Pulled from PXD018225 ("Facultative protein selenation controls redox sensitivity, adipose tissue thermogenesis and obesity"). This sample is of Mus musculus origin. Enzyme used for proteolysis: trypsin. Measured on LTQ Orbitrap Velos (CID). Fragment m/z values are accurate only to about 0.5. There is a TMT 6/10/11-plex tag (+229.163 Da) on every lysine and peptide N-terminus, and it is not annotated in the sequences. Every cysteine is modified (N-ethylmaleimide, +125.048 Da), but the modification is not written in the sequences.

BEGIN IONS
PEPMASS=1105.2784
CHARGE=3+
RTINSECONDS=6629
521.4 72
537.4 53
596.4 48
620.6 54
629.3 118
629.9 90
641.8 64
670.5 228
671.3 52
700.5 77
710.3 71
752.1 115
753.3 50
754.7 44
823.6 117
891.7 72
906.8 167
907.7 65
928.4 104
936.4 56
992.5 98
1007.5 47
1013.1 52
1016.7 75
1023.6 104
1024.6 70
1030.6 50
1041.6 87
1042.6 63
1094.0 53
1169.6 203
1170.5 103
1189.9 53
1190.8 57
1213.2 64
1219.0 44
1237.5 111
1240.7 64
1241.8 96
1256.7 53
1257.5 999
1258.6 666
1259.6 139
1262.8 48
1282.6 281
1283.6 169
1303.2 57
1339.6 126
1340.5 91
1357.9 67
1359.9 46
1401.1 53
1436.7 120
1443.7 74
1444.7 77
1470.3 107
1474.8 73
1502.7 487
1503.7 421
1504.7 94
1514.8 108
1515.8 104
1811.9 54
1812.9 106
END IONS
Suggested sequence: NVASVCLQIGYPTVASVPHSIINGYK (confident, 99%)
Mods: only the fixed ones
Error: +5.7 ppm
Share of listed intensity explained: 72%
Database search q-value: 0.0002
Source protein: Large ribosomal subunit protein uL10 (Rplp0, P14869)
Location: 221-246
Species: Mus musculus
Precursor neutral mass: 3312.813 Da
Interpreted peaks:
- y3, 596.4
- y9 2+, 629.3
- b5, 700.5
- y4, 710.3
- y5, 823.6
- y15 2+, 906.8
- b6, 928.4
- y6, 936.4
- y17-H2O 2+, 1007.5
- y17 2+, 1016.7
- y7, 1023.6
- y7 13C, 1024.6
- b7, 1041.6
- b7 13C, 1042.6
- b8, 1169.6
- b8 13C, 1170.5
- b20 2+, 1189.9
- b21-H2O 2+ or b21-NH3 2+, 1237.5
- y9-NH3, 1240.7
- y9, 1257.5
- y9 13C, 1258.6
- b9, 1282.6
- b9 13C, 1283.6
- b10, 1339.6
- b10 13C, 1340.5
- b23 2+, 1359.9
- y24 2+, 1436.7
- y11, 1443.7
- y11 13C, 1444.7
- a11, 1474.8
- b11, 1502.7
- b11 13C, 1503.7
- y12, 1514.8
- y12 13C, 1515.8
- y15, 1811.9